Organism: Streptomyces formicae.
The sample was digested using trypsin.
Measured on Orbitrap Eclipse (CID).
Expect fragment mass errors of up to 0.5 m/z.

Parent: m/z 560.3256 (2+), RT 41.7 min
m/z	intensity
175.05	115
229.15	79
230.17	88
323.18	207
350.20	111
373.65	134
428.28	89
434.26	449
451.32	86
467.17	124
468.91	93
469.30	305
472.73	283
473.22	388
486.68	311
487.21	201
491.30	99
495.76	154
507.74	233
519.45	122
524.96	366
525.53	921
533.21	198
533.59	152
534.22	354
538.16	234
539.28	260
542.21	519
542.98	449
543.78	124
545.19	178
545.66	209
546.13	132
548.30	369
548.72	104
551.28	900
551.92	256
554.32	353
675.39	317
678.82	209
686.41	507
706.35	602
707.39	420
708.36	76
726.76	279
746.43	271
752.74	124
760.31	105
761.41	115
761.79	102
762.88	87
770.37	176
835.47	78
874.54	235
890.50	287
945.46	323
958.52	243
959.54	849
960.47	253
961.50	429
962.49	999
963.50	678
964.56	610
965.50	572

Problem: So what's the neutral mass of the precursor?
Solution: Using (m/z − 1.00728) × 2, the mass is 1118.637 Da.

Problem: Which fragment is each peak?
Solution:
175.05  y1+
686.41  y7+
434.26  b1+
491.30  b2+
675.39  b4+
746.43  b5+
874.54  b6+
945.46  b7+
229.15  y2-NH3+
428.28  y4-NH3+
473.22  b2-H2O+
534.22  a3+
551.28  parent-H2O++

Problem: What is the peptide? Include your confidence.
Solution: (+304.21)-EGALAQAR
Match confidence: 99%
Alternative assignments: none found

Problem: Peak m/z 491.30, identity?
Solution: That peak, m/z 491.30, is b2+: the first 2 residues (EG), charge 1+.

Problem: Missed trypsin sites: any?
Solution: Missed cleavages: none.

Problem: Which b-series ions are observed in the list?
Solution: b1, b2, b4, b5, b6 and b7.